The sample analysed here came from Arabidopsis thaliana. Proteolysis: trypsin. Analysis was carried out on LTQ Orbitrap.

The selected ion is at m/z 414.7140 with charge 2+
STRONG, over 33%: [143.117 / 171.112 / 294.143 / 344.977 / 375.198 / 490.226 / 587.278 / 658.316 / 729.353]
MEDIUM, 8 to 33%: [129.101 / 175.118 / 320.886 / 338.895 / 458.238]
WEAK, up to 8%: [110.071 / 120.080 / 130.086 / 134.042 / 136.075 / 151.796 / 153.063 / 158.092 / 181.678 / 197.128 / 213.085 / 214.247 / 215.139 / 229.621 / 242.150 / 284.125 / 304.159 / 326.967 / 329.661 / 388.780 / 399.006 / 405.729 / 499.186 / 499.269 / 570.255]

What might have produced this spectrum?
LGAEPEGR
Posterior probability: 0.90

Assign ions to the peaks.
175.12 is y1, 458.24 is y4, 229.62 is y4^2+, 587.28 is y5, 294.14 is y5^2+, 658.32 is y6, 329.66 is y6^2+, 171.11 is b2, 242.15 is b3, 158.09 is y1-NH3, 570.26 is y5-NH3, 143.12 is a2, 284.13 is internal PEG

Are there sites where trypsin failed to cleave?
No missed sites.